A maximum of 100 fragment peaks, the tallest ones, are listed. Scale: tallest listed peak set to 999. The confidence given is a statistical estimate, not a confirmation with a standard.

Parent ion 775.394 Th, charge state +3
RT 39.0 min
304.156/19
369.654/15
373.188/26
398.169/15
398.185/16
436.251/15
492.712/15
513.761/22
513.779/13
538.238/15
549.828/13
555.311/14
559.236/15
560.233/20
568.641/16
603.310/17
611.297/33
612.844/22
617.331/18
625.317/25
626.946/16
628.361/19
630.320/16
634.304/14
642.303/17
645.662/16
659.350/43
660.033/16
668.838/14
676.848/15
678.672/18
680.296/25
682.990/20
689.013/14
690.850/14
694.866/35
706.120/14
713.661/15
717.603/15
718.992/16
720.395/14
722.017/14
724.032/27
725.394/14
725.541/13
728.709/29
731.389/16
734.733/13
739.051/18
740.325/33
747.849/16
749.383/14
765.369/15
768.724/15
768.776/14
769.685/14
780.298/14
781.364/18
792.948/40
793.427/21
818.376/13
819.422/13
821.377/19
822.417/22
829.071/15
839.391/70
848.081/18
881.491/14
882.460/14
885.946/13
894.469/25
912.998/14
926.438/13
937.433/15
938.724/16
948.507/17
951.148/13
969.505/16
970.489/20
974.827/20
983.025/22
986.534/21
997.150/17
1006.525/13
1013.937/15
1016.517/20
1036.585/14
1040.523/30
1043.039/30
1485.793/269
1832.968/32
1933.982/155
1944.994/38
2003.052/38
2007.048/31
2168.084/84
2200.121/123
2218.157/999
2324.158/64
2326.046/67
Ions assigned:
mz,ion
894.469,y8
694.866,y12²⁺
1485.793,y13 +P
1933.982,y16 +YE[Carbamidomethyl]V
2168.084,y18 +SF
740.325,b6
839.391,b7 +V
373.188,b4-H2O
821.377,b7-H2O
2324.158,precursor
398.169,internal SFY
Best candidate: GVSFYE[Carbamidomethyl]VPPHLFAVADTVYR, 35%; else something unlisted, 65%
Observed mass: 2323.160 Da

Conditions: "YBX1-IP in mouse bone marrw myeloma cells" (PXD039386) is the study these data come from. Source organism: Mus musculus. Experimental condition: material: bone marrow myeloma cells; treatment: immunoprecipitation with anti-YBX1 antibody; extract: YBX1 immunoprecipitate, in-gel trypsin digest. The peptides come from proteins digested with trypsin. Run on Q Exactive HF, fragmented with CID.